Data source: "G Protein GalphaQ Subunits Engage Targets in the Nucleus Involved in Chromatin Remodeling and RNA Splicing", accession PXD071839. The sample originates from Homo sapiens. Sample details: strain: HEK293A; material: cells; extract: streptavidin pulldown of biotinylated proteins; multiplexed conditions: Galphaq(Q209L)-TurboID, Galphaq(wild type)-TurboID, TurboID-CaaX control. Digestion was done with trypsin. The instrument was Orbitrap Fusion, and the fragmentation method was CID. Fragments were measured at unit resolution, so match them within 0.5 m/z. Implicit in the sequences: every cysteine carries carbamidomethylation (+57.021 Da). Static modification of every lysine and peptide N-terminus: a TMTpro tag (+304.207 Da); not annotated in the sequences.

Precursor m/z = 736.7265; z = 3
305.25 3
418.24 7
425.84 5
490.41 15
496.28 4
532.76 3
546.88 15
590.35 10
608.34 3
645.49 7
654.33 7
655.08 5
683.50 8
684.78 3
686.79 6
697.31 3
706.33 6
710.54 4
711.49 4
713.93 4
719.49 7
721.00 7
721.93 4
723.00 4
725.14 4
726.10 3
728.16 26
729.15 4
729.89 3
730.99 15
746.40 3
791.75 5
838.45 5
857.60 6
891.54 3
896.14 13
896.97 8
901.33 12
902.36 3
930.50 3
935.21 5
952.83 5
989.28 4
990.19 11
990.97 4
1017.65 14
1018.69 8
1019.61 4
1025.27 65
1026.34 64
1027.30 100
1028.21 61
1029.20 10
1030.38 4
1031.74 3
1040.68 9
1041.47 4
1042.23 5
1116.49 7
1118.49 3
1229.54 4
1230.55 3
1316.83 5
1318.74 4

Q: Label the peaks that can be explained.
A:
496.28,y4
901.33,y8
1116.49,y10
1229.54,y11
896.14,y13^2
418.24,b1
490.41,b3^2
546.88,b4^2
590.35,b5^2
711.49,b8^2
1017.65,b13^2
730.99,parent-18^3
902.36,y8+i
1230.55,y11+i

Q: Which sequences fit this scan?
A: IKELSQGGCMSSFR (99%)

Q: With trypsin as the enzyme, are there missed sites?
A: 1, after K2.

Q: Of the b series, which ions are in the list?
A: b1, b3, b4, b5, b8 and b13.